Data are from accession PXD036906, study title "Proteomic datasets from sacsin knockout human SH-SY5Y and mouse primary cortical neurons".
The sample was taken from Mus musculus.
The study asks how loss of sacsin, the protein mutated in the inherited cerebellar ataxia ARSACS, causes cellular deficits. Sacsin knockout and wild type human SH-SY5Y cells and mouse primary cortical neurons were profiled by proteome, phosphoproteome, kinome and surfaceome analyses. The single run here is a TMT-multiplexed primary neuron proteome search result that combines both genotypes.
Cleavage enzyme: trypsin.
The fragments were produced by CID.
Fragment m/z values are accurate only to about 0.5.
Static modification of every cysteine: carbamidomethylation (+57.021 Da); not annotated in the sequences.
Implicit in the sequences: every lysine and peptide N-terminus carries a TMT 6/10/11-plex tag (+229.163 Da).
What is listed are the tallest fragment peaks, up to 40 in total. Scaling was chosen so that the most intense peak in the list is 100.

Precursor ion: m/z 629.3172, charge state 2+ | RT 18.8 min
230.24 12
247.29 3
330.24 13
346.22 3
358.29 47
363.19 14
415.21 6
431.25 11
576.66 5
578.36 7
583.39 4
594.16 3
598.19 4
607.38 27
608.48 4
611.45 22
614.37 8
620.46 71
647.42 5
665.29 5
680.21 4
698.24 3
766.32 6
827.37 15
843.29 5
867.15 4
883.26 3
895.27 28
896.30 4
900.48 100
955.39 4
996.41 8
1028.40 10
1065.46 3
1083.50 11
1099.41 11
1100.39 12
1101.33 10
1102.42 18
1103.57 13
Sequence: GQYSTETSR
Assignment confidence: 98%
Modified residues: only the fixed ones
Chemical formula: C49[13C]4H85N14[15N]O20
Monoisotopic mass: 1256.6200 Da
Precursor mass error: -0.1 ppm
Bonds covered: 7 of 8
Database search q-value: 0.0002
From protein: Protein sidekick-1 (Sdk1, Q3UH53)
Organism: Mus musculus
Order taken from the database: G1-Q2
Assignments:
* 620.46 = prec-H2O++
* 895.27 = b(6)
* 363.19 = y(3)
* 1083.50 = b(8)
* 996.41 = b(7)
* 578.36 = b(3)
* 415.21 = b(2)
* 766.32 = b(5)
* 843.29 = y(7)
* 665.29 = b(4)
* 647.42 = b(4)-H2O
* 680.21 = y(6)
* 896.30 = b(6) isotope
* 1065.46 = b(8)-H2O
* 346.22 = y(3)-NH3